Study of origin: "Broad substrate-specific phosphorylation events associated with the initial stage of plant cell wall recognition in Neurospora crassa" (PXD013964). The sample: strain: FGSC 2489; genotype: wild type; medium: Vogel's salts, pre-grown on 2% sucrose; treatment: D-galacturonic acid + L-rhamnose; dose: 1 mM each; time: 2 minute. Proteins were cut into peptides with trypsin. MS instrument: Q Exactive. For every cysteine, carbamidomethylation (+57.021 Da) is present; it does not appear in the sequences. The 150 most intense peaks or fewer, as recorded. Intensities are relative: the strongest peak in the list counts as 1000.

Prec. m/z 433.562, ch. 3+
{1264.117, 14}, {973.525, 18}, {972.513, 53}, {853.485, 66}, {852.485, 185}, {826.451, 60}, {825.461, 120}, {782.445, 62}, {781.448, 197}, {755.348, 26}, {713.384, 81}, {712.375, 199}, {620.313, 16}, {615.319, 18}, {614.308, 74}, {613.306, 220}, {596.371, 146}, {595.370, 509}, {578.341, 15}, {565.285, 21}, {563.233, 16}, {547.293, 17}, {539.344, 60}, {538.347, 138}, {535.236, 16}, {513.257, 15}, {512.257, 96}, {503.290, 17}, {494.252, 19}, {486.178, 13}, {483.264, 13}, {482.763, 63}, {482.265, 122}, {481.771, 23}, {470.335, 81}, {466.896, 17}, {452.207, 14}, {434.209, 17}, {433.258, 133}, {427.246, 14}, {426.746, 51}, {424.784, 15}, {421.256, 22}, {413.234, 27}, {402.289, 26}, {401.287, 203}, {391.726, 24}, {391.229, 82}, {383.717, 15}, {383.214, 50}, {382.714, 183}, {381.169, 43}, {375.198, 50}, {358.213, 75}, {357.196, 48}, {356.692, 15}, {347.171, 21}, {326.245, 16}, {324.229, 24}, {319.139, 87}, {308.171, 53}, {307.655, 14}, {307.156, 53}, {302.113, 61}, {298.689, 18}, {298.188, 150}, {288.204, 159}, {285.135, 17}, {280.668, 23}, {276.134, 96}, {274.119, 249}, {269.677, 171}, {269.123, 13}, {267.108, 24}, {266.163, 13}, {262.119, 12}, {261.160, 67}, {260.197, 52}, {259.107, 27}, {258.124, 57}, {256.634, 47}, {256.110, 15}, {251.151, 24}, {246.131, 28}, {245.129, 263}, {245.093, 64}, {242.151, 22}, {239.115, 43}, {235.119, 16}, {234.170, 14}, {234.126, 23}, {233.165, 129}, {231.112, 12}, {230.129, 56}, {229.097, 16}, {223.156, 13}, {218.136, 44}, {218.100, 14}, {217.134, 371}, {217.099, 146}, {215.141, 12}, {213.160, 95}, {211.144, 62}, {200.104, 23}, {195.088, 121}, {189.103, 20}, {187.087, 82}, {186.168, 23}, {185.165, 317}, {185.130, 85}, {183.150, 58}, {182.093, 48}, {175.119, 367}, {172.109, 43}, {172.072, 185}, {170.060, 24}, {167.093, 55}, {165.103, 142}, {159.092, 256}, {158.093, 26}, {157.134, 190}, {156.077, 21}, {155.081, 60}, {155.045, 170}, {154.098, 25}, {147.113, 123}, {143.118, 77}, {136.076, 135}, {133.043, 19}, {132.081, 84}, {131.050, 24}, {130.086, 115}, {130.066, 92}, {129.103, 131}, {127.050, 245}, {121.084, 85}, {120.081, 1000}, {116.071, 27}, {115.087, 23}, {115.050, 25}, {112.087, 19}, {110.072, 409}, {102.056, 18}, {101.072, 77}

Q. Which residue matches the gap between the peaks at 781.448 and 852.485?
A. The gap comes to 71.037. The residue that fits is alanine (A), residue mass 71.037.

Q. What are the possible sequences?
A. {"GNFQAWGHILR": 0.99}

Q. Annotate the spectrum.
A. y1 at 175.119 | y2 at 288.204 | y3 at 401.287 | y4 at 538.347 | y4++ at 269.677 | y5 at 595.370 | y5++ at 298.188 | y6 at 781.448 | y6++ at 391.229 | y7 at 852.485 | y7++ at 426.746 | b2 at 172.072 | b3 at 319.139 | y1-NH3 at 158.093 | y5-NH3 at 578.341 | y6-NH3++ at 382.714 | y8-NH3++ at 482.265 | b2-NH3 at 155.045 | b3-NH3 at 302.113 | GH-CO internal at 167.093 | QA-CO internal at 172.109 | GH internal at 195.088 | QA internal at 200.104 | HI-CO internal at 223.156 | AW-CO internal at 230.129 | NF-CO internal at 234.126 | HI internal at 251.151 | AW internal at 258.124 | NF internal at 262.119 | FQ internal at 276.134 | GHI internal at 308.171 | FQA internal at 347.171 | WGH internal at 381.169 | GHIL internal at 421.256 | AWGH internal at 452.207 | WGHI internal at 494.252 | Q immonium at 101.072 | H immonium at 110.072 | R-NH3 immonium at 112.087 | F immonium at 120.081 | W immonium at 159.092 | F immonium iso1 at 121.084 | y5++ iso1 at 298.689 | y6-NH3++ iso1 at 383.214 | y6-NH3++ iso2 at 383.717 | y3 iso1 at 402.289 | y7++ iso1 at 427.246 | y8-NH3++ iso1 at 482.763 | y8-NH3++ iso2 at 483.264 | y5 iso1 at 596.371 | y6 iso1 at 782.445 | y7 iso1 at 853.485

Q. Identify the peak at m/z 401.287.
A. At m/z 401.287 the ion is y3, which denotes the last 3 residues (ILR), charge 1+.

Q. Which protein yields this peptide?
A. Mitochondrial phosphate carrier protein 2 (NCU07465, V5IPW8), residues 119 to 129.